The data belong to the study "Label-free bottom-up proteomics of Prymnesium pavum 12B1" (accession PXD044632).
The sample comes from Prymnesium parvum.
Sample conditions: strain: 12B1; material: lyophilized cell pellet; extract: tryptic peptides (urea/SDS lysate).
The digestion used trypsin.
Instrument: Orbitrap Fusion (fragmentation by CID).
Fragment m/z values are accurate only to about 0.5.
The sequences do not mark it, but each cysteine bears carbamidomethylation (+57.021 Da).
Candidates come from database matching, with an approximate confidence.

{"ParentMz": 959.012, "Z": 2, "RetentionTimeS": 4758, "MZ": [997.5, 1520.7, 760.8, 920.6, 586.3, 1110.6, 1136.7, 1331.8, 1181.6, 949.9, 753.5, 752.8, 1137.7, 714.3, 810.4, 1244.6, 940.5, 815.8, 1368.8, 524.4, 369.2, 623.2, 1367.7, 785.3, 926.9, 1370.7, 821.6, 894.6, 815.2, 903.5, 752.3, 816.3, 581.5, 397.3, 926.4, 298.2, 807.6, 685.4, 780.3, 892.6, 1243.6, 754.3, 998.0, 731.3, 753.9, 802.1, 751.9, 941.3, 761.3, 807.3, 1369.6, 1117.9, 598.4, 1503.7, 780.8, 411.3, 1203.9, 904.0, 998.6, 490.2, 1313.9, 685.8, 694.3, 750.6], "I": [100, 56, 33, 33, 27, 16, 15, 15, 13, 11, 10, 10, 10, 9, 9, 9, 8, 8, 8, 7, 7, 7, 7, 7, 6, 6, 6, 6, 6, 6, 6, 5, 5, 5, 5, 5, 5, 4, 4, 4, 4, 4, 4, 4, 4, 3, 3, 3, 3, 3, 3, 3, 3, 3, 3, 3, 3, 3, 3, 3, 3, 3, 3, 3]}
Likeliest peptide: LLAVPNQALPDAQPQDAR - 90%
Modifications: none | Elemental formula: C83H137N25O27 | Calculated monoisotopic mass: 1916.0116 Da | Taxon: Prymnesium parvum
Fragment ions: 586.3 is y5, 714.3 is y6, 785.3 is y7, 997.5 is y9, 1110.6 is y10, 1181.6 is y11, 1520.7 is y14, 760.8 is y14²⁺, 810.4 is y15²⁺, 298.2 is b3, 397.3 is b4, 807.6 is b8, 920.6 is b9, 1331.8 is b13, 1503.7 is y14-NH3, 903.5 is b9-NH3, 1313.9 is b13-H2O, 892.6 is a9, 949.9 is precursor-H2O²⁺